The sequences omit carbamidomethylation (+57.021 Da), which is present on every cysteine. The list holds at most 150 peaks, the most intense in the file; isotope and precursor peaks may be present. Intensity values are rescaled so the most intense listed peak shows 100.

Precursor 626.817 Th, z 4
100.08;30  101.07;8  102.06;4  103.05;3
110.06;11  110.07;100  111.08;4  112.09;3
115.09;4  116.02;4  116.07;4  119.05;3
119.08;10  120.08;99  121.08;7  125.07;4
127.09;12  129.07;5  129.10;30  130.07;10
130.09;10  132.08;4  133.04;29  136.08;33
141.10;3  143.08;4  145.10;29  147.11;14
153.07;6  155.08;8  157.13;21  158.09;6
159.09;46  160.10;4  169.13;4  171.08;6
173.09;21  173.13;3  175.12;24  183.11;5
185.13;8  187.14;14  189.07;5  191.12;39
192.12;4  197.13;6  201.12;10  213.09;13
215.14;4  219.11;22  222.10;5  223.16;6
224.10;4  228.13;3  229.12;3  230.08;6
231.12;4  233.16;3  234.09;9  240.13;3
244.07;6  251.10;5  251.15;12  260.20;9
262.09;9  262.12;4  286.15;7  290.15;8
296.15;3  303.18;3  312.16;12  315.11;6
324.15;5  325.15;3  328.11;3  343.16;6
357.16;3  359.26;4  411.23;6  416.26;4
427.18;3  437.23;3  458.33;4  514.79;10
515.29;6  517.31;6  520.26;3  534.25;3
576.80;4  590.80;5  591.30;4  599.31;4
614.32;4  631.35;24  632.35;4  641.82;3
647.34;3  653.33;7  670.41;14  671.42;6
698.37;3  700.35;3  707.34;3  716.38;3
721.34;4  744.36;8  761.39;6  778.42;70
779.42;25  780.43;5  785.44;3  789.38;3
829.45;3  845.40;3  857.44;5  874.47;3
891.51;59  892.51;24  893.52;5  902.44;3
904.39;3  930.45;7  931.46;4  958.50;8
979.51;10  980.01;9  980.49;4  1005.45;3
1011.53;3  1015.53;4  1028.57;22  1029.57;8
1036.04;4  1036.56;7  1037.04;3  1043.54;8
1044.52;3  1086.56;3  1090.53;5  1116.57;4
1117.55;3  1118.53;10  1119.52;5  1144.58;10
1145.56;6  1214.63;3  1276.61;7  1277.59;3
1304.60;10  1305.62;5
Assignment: ATCTLSGNRDTLWHLFNTLQR (near certain, 99%)
Mods: only the fixed ones
Chemical formula: C108H170N34O33S
Matched intensity: 56%
Protein match: Mitochondrial antiviral-signaling protein (MAVS, Q7Z434)
Location: 44-64
Taxon: Homo sapiens
What each peak is:
- 175.12: y1
- 303.18: y2
- 416.26: y3
- 517.31: y4
- 631.35: y5
- 778.42: y6
- 891.51: y7
- 1028.57: y8
- 514.79: y8^2+
- 1214.63: y9
- 979.51: y16^2+
- 653.33: y16^3+
- 1036.04: y17^2+
- 1086.56: y18^2+
- 173.09: b2
- 158.09: y1-NH3
- 286.15: y2-NH3
- 614.32: y5-NH3
- 761.39: y6-NH3
- 874.47: y7-NH3
- 1011.53: y8-NH3
- 599.31: y9-NH3^2+
- 155.08: b2-H2O
- 315.11: b3-H2O
- 145.10: a2
- 173.13: int LS-CO
- 183.11: int LS-H2O
- 187.14: int TL-CO
- 197.13: int TL-H2O
- 201.12: int LS
- 215.14: int TL
- 223.16: int HL-CO
- 234.09: int TC-CO
- 244.07: int TC-H2O
- 251.15: int HL
- 262.09: int TC
- 262.12: int FN
- 296.15: int WH-CO
- 324.15: int WH
- 437.23: int LWH
- 101.07: immonium Q
- 110.07: immonium H
- 112.09: immonium R-NH3
- 120.08: immonium F
- 133.04: immonium C(cam)
- 159.09: immonium W
- 111.08: immonium H isotope
- 121.08: immonium F isotope
- 160.10: immonium W isotope
- 515.29: y8^2+ isotope
- 779.42: y6 isotope
- 780.43: y6 2nd isotope
- 892.51: y7 isotope
- 893.52: y7 2nd isotope
- 980.01: y16^2+ isotope
- 1029.57: y8 isotope

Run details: In terms of species, the sample is from Homo sapiens. Conditions of this sample: material: peripheral blood mononuclear cells; treatment: inflammatory stimulation; extract: cytoplasmic protein fraction; method: Q Exactive, shotgun LC-MS/MS. Proteins were cut into peptides with trypsin. Peptide fragmentation: HCD.